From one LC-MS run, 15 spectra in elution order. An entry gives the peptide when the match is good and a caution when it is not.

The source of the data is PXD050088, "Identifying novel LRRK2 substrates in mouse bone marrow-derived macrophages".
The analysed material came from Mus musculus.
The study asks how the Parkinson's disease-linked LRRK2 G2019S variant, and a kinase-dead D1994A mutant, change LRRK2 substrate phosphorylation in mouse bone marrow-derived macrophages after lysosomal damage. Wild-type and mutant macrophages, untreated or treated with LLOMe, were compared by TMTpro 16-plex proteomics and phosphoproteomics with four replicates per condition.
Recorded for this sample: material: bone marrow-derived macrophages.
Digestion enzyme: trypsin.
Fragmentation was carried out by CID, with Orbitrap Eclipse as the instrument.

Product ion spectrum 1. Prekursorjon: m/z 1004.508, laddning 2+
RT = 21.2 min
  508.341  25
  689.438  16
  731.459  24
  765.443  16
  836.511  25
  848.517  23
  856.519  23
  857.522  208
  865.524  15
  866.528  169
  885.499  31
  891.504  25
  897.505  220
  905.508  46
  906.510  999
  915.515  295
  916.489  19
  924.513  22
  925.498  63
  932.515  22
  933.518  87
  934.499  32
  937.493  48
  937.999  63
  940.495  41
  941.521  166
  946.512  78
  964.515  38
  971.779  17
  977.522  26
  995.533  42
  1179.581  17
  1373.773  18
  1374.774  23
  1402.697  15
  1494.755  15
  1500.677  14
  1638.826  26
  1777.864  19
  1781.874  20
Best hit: (tmtpro)-RNRS(ph)DTEQEGK(tmtpro) (50%); alternatively (tmtpro)-RNRSDT(ph)EQEGK(tmtpro) (40%)
Source protein: THO complex subunit 5 homolog (Thoc5, Q8BKT7) | Position in protein: 25-35
Interpreted peaks, assuming the first:
  508.341 y2
  731.459 b3
  765.443 y4
  915.515 b5-H3PO4
  977.522 y6-H2O
  995.533 y6
  1179.581 y8-H3PO4
  1402.697 b9-H3PO4
  1500.677 b9

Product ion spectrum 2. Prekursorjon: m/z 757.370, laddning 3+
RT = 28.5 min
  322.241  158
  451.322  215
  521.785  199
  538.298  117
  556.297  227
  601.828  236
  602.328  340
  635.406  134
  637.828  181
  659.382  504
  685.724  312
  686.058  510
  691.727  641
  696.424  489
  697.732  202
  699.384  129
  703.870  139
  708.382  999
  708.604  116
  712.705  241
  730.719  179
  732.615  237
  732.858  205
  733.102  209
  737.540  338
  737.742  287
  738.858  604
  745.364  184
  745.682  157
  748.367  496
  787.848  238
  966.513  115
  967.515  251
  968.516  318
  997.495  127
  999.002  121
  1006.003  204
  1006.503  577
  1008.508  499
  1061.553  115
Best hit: (tmtpro)-SVHREES(ph)YSDSGTK(tmtpro) (85%)
Intensity explained: 20% | Backbone bonds with an ion: 4 of 13 | Source protein: Calmodulin-regulated spectrin-associated protein 1 (Camsap1, A2AHC3) | Position in protein: 1353-1366 | Order not shown by the fragments: S1-E6, Y8-D10, S11-T13
Interpreted peaks:
  451.322 y1
  521.785 b6^2+
  556.297 b7-H3PO4^2+
  637.828 b8-H3PO4^2+
  696.424 y4
  738.858 b10-H3PO4^2+
  787.848 b10^2+
  1061.553 y7

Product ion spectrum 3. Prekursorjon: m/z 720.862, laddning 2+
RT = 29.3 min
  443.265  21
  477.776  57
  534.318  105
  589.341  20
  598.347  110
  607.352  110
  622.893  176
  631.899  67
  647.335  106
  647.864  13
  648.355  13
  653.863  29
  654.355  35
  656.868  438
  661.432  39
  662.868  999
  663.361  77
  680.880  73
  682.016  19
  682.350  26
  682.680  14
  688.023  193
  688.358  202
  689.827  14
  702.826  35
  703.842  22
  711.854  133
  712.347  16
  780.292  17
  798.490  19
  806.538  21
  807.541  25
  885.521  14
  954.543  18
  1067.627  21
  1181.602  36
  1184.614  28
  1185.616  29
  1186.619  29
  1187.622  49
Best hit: (tmtpro)-SLRHSS(ph)IQE (99%)
Intensity explained: 19% | Backbone bonds with an ion: 4 of 8 | Source protein: Interferon regulatory factor 4 (Irf4, Q64287) | Position in protein: 442-450 | Order not shown by the fragments: S1-R3, S6-Q8
Interpreted peaks:
  443.265 b5^2+
  477.776 b6-H3PO4^2+
  534.318 b7-H3PO4^2+
  598.347 b8-H3PO4^2+
  647.335 b8^2+
  661.432 b3
  711.854 parent-H2O^2+
  712.347 parent-NH3^2+
  780.292 y6
  798.490 b4
  885.521 b5
  954.543 b6-H3PO4
  1067.627 b7-H3PO4

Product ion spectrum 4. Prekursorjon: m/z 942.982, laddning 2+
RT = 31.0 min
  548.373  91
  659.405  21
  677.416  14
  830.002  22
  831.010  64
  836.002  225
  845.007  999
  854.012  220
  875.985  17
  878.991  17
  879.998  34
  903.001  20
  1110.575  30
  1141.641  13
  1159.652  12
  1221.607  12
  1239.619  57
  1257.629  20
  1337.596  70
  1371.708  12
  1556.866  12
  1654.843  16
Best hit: (tmtpro)-RGS(ph)RS(ph)SIEPK(tmtpro) (20%); alternatively (tmtpro)-RGS(ph)RSS(ph)IEPK(tmtpro) (20%); alternatively (tmtpro)-RGSRS(ph)S(ph)IEPK(tmtpro) (20%)
Interpreted peaks, assuming the first:
  548.373 y2
  659.405 y3-H2O
  677.416 y3
  1110.575 b7-H3PO4
  1239.619 b8-H3PO4
  1337.596 b8

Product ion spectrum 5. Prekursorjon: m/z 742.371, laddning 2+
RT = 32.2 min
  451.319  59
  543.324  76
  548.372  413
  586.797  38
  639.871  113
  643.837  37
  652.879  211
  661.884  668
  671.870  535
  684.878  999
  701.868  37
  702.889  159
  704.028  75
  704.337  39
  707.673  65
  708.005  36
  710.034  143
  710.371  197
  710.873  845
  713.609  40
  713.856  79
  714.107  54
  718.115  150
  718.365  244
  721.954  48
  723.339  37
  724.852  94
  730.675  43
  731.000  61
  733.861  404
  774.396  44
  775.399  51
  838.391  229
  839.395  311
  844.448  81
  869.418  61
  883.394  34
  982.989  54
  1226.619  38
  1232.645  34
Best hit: (tmtpro)-M(ox)ESTS(ph)PK(tmtpro) (50%); alternatively (tmtpro)-M(ox)ES(ph)TSPK(tmtpro) (35%); alternatively (tmtpro)-M(ox)EST(ph)SPK(tmtpro) (5%)
Source protein: Lysine-specific demethylase 5C (Kdm5c, P41230) | Position in protein: 283-289
Interpreted peaks, assuming the first:
  451.319 y1
  548.372 y2
  710.371 parent-CH4SO^2+
  733.861 parent-NH3^2+
  838.391 b5-H3PO4

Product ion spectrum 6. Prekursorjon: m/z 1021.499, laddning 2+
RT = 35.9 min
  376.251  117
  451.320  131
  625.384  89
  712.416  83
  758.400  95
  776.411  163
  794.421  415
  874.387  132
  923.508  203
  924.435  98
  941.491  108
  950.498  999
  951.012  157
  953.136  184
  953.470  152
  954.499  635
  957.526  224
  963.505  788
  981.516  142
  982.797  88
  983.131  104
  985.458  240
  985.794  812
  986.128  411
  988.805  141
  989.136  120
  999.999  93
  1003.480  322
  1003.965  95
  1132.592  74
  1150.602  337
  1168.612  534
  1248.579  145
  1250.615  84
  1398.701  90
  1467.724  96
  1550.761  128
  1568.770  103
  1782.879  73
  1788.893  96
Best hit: (tmtpro)-ATS(ph)TEPSNSASSSK(tmtpro) (60%); alternatively (tmtpro)-ATSTEPS(ph)NSASSSK(tmtpro) (10%); alternatively (tmtpro)-ATSTEPSNS(ph)ASSSK(tmtpro) (10%); alternatively (tmtpro)-ATST(ph)EPSNSASSSK(tmtpro) (5%)
Source protein: UBX domain-containing protein 4 (Ubxn4, Q8VCH8) | Position in protein: 444-457
Interpreted peaks, assuming the first:
  376.251 b1
  451.320 y1
  625.384 y3
  712.416 y4
  776.411 b5-H3PO4
  874.387 b5
  1150.602 y9-H2O
  1168.612 y9
  1398.701 y11
  1467.724 y12-H3PO4
  1568.770 y13-H3PO4

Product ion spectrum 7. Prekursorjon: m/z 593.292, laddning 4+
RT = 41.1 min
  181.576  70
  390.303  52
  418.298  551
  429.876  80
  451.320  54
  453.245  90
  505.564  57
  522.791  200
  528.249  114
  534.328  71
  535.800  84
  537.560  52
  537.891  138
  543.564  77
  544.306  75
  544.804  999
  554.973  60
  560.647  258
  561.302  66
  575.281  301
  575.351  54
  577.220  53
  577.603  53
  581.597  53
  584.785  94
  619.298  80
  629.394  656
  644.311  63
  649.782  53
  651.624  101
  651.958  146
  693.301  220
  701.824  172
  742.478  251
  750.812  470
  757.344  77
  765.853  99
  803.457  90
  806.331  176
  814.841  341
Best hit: (tmtpro)-IPGGLQDSQDSRANS(ph)RER (45%); alternatively (tmtpro)-IPGGLQDSQDS(ph)RANSRER (40%)
Source protein: YLP motif-containing protein 1 (Ylpm1, D3YWX2) | Position in protein: 1089-1106
Interpreted peaks, assuming the first:
  390.303 a1
  418.298 b1
  453.245 internal PGGLQ
  543.564 y13^3+
  629.394 b4
  644.311 y11-H3PO4^2+
  649.782 y10^2+
  651.624 y17^3+
  651.958 y17^3+ iso1
  693.301 y11^2+
  701.824 y12-H3PO4^2+
  742.478 b5
  750.812 y12^2+
  765.853 y13-H3PO4^2+
  806.331 y13-NH3^2+
  814.841 y13^2+

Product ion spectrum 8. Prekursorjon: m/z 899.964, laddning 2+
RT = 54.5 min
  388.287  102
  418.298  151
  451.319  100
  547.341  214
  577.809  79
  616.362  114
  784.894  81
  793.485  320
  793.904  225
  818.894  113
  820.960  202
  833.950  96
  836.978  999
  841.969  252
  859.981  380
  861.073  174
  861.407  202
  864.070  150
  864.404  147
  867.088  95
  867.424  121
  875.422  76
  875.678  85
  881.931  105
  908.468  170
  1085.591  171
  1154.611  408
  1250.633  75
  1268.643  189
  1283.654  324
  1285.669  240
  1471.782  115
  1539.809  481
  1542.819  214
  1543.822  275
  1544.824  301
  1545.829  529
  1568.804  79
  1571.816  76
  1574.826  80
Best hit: (tmtpro)-IES(ph)YEGREK(tmtpro) (99%)
Intensity explained: 26% | Backbone bonds with an ion: 5 of 8 | Source protein: STARD3 N-terminal-like protein (Stard3nl, Q9DCI3) | Position in protein: 37-45 | Order not shown by the fragments: Y4-E5, G6-E8
Interpreted peaks:
  418.298 b1
  451.319 y1
  547.341 b2
  577.809 y7-H3PO4^2+
  616.362 b3-H3PO4
  793.485 y4
  908.468 b5-H3PO4
  1085.591 y6
  1154.611 y7-H3PO4
  1250.633 b8-H3PO4
  1283.654 y8-H3PO4

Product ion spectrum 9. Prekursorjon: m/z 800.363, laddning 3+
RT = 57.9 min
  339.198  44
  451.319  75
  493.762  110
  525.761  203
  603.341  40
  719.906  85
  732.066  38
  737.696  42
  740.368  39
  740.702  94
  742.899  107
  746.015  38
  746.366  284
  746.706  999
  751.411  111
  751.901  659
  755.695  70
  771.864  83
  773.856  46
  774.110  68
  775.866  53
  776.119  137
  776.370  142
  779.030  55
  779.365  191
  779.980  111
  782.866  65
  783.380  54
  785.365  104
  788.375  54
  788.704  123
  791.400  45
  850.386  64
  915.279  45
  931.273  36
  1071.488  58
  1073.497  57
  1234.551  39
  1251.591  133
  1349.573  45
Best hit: (tmtpro)-TQS(ph)GNFNTDAPGM(ox)AEFRR (30%); alternatively (tmtpro)-T(ph)QSGNFNTDAPGM(ox)AEFRR (20%); alternatively (tmtpro)-TQSGNFNT(ph)DAPGM(ox)AEFRR (5%)
Interpreted peaks, assuming the first:
  493.762 y9-CH4SO^2+
  525.761 y9^2+
  603.341 b3-H3PO4
  779.030 parent-CH4SO^3+
  1234.551 b8
  1251.591 b9-H3PO4
  1349.573 b9

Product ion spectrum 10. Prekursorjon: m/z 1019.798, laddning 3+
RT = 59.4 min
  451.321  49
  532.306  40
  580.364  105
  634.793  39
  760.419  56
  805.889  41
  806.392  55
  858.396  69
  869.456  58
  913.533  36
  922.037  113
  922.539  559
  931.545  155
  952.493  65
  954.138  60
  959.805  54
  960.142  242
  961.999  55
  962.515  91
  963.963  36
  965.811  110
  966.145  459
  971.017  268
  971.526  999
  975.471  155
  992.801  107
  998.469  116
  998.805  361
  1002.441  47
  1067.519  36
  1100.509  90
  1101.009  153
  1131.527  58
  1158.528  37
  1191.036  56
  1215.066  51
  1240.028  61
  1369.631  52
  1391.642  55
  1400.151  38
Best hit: (tmtpro)-ASS(ph)IDSASNTELQTHDM(ox)SSDEK(tmtpro) (55%); alternatively (tmtpro)-AS(ph)SIDSASNTELQTHDM(ox)SSDEK(tmtpro) (35%)
Source protein: Lipopolysaccharide-responsive and beige-like anchor protein (Lrba, Q9ESE1) | Position in protein: 998-1019
Interpreted peaks, assuming the first:
  451.321 y1
  532.306 b3-H3PO4
  580.364 y2
  634.793 y8^2+
  760.419 b5-H3PO4
  805.889 y11^2+
  806.392 y11^2+ iso1
  858.396 b5
  869.456 y5
  952.493 y6-CH4SO
  998.469 parent-CH4SO^3+
  998.805 parent-CH4SO^3+ iso1
  1067.519 y7-CH4SO
  1100.509 y17^2+
  1101.009 y17^2+ iso1
  1131.527 y7
  1369.631 y9

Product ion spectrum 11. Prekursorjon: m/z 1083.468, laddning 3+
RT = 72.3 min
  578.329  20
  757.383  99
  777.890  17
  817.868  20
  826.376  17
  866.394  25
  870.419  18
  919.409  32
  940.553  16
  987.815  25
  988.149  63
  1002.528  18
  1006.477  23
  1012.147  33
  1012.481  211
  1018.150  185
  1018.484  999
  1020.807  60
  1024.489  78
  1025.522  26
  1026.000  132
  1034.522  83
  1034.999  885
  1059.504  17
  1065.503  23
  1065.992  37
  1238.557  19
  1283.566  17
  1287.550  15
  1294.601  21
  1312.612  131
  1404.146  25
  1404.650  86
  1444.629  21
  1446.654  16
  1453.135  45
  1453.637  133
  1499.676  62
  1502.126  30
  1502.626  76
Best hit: (tmtpro)-LC(cam)PHEQEDADC(cam)S(ph)S(ph)ESVK(tmtpro)FDAR (30%); alternatively (tmtpro)-LC(cam)PHEQEDADC(cam)S(ph)SES(ph)VK(tmtpro)FDAR (30%); alternatively (tmtpro)-LC(cam)PHEQEDADC(cam)SS(ph)ES(ph)VK(tmtpro)FDAR (25%)
Source protein: Macrophage scavenger receptor types I and II (Msr1, P30204) | Position in protein: 11-31
Interpreted peaks, assuming the first:
  578.329 b2
  826.376 y11-H3PO4^2+
  919.409 y13-H3PO4^2+
  940.553 y5
  1453.135 b19-H3PO4^2+
  1453.637 b19-H3PO4^2+ iso1
  1499.676 b10
  1502.126 b19^2+
  1502.626 b19^2+ iso1

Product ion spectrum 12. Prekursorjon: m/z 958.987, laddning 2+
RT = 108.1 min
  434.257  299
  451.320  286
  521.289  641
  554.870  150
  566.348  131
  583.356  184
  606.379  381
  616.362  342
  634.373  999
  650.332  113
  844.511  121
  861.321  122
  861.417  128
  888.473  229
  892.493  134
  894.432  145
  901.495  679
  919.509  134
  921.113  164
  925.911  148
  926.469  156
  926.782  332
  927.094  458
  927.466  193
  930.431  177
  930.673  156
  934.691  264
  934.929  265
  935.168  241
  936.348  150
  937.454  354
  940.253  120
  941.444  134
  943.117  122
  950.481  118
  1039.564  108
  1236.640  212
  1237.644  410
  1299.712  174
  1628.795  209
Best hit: (tmtpro)-TDEIYIAGS(ph)PLTPR (90%)
Intensity explained: 14% | Backbone bonds with an ion: 4 of 13 | Source protein: Retinoblastoma-like protein 2 (Rbl2, Q64700) | Position in protein: 628-641 | Order not shown by the fragments: T1-D2, I4-I6, A7-S9, P10-R14
Interpreted peaks:
  521.289 b2
  583.356 y5
  650.332 b3
  950.481 parent-NH3^2+
  1039.564 b6
  1236.640 b9-H3PO4

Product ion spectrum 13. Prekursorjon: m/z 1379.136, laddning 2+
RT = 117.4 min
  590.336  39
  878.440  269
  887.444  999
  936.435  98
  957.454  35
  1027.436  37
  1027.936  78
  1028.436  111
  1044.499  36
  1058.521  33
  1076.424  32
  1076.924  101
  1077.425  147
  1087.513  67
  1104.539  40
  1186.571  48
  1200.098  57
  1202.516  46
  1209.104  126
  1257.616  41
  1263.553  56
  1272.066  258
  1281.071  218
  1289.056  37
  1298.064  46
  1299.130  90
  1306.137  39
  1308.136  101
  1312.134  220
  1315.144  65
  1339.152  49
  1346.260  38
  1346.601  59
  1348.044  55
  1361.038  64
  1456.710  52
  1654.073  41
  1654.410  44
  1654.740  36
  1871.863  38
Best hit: (ac)-AETLSGLGDASAAGAAAVSSAAS(ph)ETGTRR (30%); alternatively (ac)-AETLSGLGDASAAGAAAVSS(ph)AASETGTRR (25%); alternatively (ac)-AETLSGLGDASAAGAAAVS(ph)SAASETGTRR (25%)
Source protein: Scaffold attachment factor B1 (Safb, D3YXK2) | Position in protein: 2-30
Interpreted peaks, assuming the first:
  590.336 y5
  887.444 y20-H3PO4^2+
  936.435 y20^2+
  957.454 b10
  1028.436 y9
  1044.499 b11
  1058.521 y24-H3PO4^2+
  1104.539 y11-H3PO4
  1186.571 b13
  1202.516 y11
  1209.104 y27-H3PO4^2+
  1456.710 b17
  1871.863 b22

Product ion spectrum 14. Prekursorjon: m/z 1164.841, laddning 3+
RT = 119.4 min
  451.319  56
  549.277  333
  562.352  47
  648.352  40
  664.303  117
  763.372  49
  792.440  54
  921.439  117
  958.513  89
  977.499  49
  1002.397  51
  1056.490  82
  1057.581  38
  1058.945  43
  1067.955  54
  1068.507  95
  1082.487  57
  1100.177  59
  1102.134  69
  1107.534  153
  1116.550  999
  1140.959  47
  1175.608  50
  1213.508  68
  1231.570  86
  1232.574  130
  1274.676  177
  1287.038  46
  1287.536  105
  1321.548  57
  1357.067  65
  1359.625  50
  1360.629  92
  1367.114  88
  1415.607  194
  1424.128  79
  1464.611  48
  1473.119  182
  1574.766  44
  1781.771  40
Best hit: (tmtpro)-SAVHYDEDS(ph)GSEEETLQYFSAVDPNYR (35%); alternatively (tmtpro)-SAVHYDEDSGS(ph)EEETLQYFSAVDPNYR (30%); alternatively (tmtpro)-SAVHYDEDSGSEEET(ph)LQYFSAVDPNYR (20%)
Source protein: Autophagy-related protein 2 homolog B (Atg2b, Q80XK6) | Position in protein: 1007-1033
Interpreted peaks, assuming the first:
  549.277 y4
  562.352 b3
  664.303 y5
  763.372 y6
  921.439 y8
  977.499 b6
  1068.507 y9
  1082.487 b17-H3PO4^2+
  1231.570 y10
  1232.574 y10 iso1
  1321.548 b20-NH3^2+
  1357.067 b21-NH3^2+
  1359.625 y11

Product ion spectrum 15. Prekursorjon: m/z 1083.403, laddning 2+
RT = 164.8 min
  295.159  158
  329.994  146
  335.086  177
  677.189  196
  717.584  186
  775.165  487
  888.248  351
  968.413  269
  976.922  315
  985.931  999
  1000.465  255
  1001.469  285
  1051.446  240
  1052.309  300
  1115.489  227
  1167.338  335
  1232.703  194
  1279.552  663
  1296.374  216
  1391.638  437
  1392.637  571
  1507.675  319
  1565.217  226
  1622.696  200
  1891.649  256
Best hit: (tmtpro)-TLS(ph)NAEDYLDDEDS(ph)D (40%); alternatively (tmtpro)-T(ph)LSNAEDYLDDEDS(ph)D (40%); alternatively (tmtpro)-TLS(ph)NAEDY(ph)LDDEDSD (10%)
Source protein: Osteoclast-stimulating factor 1 (Ostf1, Q62422) | Position in protein: 201-215
Interpreted peaks, assuming the first:
  677.189 y6-H3PO4
  775.165 y6
  888.248 y7
  1000.465 b6
  1001.469 b6 iso1
  1115.489 b7
  1391.638 b9
  1392.637 b9 iso1